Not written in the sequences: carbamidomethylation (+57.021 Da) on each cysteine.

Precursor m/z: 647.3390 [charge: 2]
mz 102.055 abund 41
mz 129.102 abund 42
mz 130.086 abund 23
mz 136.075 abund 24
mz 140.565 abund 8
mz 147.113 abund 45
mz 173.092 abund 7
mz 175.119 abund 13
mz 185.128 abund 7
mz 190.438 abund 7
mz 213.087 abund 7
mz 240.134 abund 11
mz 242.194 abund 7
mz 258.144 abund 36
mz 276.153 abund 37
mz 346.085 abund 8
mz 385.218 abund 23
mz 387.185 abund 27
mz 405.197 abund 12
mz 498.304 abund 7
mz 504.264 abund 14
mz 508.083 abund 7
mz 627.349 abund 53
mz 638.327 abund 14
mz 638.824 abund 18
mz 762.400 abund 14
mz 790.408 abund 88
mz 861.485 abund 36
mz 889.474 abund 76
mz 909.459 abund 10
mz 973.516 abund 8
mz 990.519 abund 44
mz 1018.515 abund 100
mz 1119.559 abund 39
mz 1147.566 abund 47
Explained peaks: {"y1": 147.113, "y2": 276.153, "y3": 405.197, "y4": 504.264, "y7": 909.459, "b3": 385.218, "b4": 498.304, "b5": 627.349, "b6": 790.408, "b7": 889.474, "b8": 1018.515, "b9": 1147.566, "y1-H2O": 129.102, "y1-NH3": 130.086, "y2-H2O": 258.144, "y3-H2O": 387.185, "y9-H2O": 1119.559, "a2": 242.194, "a7": 861.485, "a8": 990.519, "prec-H2O(2+)": 638.327, "prec-NH3(2+)": 638.824, "Imm-E": 102.055, "Imm-Y": 136.075}
Peptide matches: {"RLDIEYVEEK": "almost certain, 99%"}
PTMs: none; Chemical formula: C57H92N14O20; Calculated mass: 1292.6612 Da; Precursor error: +1.7 ppm; Cleavages seen: 7 of 9; From protein: Mitochondrial metal transporter 1 (MMT1, Q03218); Residues: 472-481; Species: Saccharomyces cerevisiae; Neutral mass: 1292.663 Da

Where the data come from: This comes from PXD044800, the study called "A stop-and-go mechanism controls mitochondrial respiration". The material is from Saccharomyces cerevisiae. The sample: material: mitochondria. The peptides result from digestion with trypsin. The instrument was Orbitrap Exploris 480.